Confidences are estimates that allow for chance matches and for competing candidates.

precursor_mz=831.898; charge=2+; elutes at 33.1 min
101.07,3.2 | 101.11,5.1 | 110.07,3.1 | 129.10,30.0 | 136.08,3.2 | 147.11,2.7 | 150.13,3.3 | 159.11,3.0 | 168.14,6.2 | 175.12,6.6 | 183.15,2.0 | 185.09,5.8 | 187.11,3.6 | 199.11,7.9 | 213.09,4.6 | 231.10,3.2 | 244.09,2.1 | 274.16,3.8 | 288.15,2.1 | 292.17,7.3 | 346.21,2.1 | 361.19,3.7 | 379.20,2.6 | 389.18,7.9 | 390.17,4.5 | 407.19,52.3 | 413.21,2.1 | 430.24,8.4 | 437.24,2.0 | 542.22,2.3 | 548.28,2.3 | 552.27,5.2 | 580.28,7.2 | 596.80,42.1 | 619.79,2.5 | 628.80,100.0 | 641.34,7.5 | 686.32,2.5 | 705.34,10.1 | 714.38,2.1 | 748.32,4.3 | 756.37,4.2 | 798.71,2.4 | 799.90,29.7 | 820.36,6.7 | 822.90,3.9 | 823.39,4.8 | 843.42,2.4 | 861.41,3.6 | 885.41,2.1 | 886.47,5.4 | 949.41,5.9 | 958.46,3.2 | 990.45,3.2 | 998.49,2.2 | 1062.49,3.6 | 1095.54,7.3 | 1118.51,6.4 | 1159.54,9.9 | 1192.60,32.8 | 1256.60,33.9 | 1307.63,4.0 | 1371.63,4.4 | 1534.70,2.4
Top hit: KYDPPLEDGAM[Oxidation]PSAR 0.99
PTMs: oxidation on M11; Bonds covered: 10 of 14; Protein match: F-actin-capping protein subunit beta (CAPZB, P47756); Protein positions: 78-92; Protein's organism: Homo sapiens; Cleavage: one end was not made by the enzyme
Matched peaks: a1 = 101.11 | imm(Y) = 136.08 | y1 = 175.12 | int PS = 185.09 | int DP = 213.09 | int DGA = 244.09 | b2-H2O = 274.16 | b2 = 292.17 | a3 = 379.20 | b3-H2O = 389.18 | b3-NH3 = 390.17 | b3 = 407.19 | y4-NH3 = 413.21 | y4 = 430.24 | int PPLE = 437.24 | y11-CH4SO 2+ = 548.28 | int PPLED = 552.27 | y11 2+ = 580.28 | y12-CH4SO 2+ = 596.80 | y12-H2O 2+ = 619.79 | y12 2+ = 628.80 | y7-CH4SO = 641.34 | y13 2+ = 686.32 | y7 = 705.34 | b6 = 714.38 | y8-CH4SO = 756.37 | p-CH4SO 2+ = 799.90 | y8 = 820.36 | p-NH3 2+ = 823.39 | b7 = 843.42 | y9-CH4SO = 885.41 | y9 = 949.41 | b8 = 958.46 | y10-CH4SO = 998.49 | y10 = 1062.49 | y11-CH4SO = 1095.54 | y11 = 1159.54 | y12-CH4SO = 1192.60 | y12 = 1256.60 | y13-CH4SO = 1307.63 | y13 = 1371.63 | y14 = 1534.70

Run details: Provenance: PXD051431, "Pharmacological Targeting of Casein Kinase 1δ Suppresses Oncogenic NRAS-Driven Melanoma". Origin (species): Homo sapiens. Sample conditions: strain: SK-MEL-103; material: cells; treatment: bait: FLAG-S-NRAS Q61R; extract: tandem affinity purification (anti-FLAG then S-protein). Proteins were digested with trypsin. Run on Q Exactive, fragmented with HCD.